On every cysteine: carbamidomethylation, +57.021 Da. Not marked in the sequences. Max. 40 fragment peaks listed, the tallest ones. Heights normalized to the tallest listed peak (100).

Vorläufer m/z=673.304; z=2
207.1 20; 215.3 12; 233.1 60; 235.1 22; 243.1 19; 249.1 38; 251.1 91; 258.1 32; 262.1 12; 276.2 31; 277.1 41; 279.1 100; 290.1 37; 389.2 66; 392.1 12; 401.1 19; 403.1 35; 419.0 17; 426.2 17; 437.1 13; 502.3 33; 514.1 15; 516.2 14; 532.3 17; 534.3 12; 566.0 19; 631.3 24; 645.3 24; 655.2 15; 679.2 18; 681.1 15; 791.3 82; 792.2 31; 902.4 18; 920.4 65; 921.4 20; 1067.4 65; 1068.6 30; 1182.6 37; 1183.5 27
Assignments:
- y2+ +EK, 276.2
- y3+ +L, 389.2
- y4+ +I, 502.3
- y5+ +E, 631.3
- y6+ +C, 791.3
- y7+ +E, 920.4
- y8+ +F, 1067.4
- y8++, 534.3
- y9+ +D, 1182.6
- b2+ +YD, 279.1
- b3+ +F, 426.2
- y2-H2O+, 258.1
- y7-H2O+, 902.4
- a2+, 251.1
- y6+ isotope, 792.2
- y7+ isotope, 921.4
- y8+ isotope, 1068.6
- y9+ isotope, 1183.5
Likeliest peptide: YDFECEILEK
Posterior probability: 0.99
Mods: only the fixed ones
Molecular formula: C60H88N12O21S
Intensity explained: 61%
Taxon: Bacillus subtilis
Measured neutral mass: 1344.593 Da
Residues the ladder does not order: E9-K10

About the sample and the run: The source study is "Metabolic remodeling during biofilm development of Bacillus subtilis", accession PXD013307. The sample was taken from Bacillus subtilis subsp. subtilis NCIB 3610 = ATCC 6051 = DSM 10. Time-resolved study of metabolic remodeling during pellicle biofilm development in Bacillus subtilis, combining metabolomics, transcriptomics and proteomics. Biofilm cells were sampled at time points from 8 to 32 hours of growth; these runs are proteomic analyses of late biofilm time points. Sample details: strain: NCIB 3610; material: pellicle biofilm cells; time: 28 h. Cleaved with trypsin. Fragmentation was carried out by HCD. Expect fragment mass errors of up to 0.5 m/z.